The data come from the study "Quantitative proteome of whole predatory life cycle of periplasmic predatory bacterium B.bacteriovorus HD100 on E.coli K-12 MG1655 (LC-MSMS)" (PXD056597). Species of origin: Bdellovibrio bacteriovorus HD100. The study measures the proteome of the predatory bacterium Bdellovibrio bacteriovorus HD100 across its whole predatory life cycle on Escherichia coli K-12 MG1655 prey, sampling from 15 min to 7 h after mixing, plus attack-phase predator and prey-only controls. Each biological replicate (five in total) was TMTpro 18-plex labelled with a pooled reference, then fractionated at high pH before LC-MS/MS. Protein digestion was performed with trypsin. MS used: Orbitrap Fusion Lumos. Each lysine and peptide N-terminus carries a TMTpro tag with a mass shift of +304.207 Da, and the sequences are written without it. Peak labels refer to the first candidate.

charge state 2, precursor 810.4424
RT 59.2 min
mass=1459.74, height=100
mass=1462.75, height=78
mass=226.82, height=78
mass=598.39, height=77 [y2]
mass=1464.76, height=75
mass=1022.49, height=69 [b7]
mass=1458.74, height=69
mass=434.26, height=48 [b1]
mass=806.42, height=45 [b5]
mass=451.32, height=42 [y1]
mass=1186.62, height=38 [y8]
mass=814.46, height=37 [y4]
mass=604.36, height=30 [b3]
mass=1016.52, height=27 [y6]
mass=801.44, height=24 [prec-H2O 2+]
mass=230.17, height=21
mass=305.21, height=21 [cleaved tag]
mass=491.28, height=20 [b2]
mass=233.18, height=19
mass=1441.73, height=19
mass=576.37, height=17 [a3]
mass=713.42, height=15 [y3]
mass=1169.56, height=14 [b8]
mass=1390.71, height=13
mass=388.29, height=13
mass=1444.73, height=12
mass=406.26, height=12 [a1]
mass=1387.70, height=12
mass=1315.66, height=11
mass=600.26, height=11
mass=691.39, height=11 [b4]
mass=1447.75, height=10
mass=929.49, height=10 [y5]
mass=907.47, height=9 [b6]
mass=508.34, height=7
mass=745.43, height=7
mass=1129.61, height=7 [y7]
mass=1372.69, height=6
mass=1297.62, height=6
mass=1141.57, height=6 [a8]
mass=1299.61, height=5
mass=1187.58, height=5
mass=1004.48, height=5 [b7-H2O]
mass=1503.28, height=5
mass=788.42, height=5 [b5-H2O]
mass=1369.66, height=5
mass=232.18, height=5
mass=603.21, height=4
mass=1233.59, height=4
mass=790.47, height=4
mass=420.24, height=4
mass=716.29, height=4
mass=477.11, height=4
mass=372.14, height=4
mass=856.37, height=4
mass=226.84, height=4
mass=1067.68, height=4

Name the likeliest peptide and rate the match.
EGLSDTDFK
Confidence: 99%
Next best: none found

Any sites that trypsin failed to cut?
No missed cleavages.

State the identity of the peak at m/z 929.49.
m/z 929.49 is assigned as y5, that is, the last 5 residues (DTDFK), charge 1+.

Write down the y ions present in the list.
y1, y2, y3, y4, y5, y6, y7 and y8.